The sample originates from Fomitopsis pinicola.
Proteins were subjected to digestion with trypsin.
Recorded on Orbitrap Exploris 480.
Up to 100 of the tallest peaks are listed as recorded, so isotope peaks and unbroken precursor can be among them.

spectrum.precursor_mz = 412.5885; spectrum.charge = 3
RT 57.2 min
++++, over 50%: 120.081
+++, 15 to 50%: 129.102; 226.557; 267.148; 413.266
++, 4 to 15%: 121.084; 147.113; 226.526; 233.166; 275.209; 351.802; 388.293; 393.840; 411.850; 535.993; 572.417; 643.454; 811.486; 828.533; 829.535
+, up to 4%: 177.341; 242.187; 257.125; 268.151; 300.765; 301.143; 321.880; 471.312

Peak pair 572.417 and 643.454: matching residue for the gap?
The match is alanine (A): gap 71.037, residue mass 71.037.

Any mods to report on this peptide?
No modification to report.

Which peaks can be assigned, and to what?
y1 = 147.113, y2 = 275.209, y3 = 388.293, y5 = 572.417, y6 = 643.454, y8 = 828.533, y9(2+) = 471.312, y1-H2O = 129.102, a2 = 267.148, internal LK = 242.187, internal GQA = 257.125, Imm-F = 120.081, Imm-F isotope = 121.084, a2 isotope = 268.151, y8 isotope = 829.535

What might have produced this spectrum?
FFLGQAALLKK
Confidence in the match: 99%